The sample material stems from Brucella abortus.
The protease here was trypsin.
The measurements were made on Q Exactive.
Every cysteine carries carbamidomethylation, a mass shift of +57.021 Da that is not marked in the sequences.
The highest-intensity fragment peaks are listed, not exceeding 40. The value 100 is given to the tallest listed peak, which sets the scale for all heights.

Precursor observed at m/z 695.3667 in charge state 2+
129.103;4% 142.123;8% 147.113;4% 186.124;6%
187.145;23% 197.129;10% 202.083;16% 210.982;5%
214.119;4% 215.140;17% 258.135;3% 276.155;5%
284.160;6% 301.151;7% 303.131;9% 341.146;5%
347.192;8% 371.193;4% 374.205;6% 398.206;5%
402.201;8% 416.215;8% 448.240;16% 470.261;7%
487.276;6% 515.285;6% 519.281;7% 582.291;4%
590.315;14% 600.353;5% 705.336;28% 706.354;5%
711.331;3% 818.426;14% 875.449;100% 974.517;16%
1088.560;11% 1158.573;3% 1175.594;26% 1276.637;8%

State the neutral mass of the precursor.
Evaluating 2 × (m/z − 1.00728) gives 1388.719 Da.

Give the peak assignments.
147.113,y1 +K
276.155,y2 +E
347.192,y3 +A
448.240,y4 +T
519.281,y5 +A
590.315,y6 +A
705.336,y7 +D
818.426,y8 +I
875.449,y9 +G
974.517,y10 +V
1088.560,y11 +N
1175.594,y12 +S
1276.637,y13 +T
215.140,b2 +IT
416.215,b4 +SN
515.285,b5 +V
129.103,y1-H2O
1158.573,y12-NH3
197.129,b2-H2O
284.160,b3-H2O
398.206,b4-H2O
187.145,a2
186.124,NV-CO internal
202.083,SN internal
214.119,NV internal
301.151,SNV internal
303.131,TSN internal
371.193,IDAA internal
402.201,TSNV internal

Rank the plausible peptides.
ITSNVGIDAATAEK
Match probability: 99%
Also possible: n/a

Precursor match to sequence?
Using the theoretical m/z of 695.3646, one obtains an error of +3.0 ppm.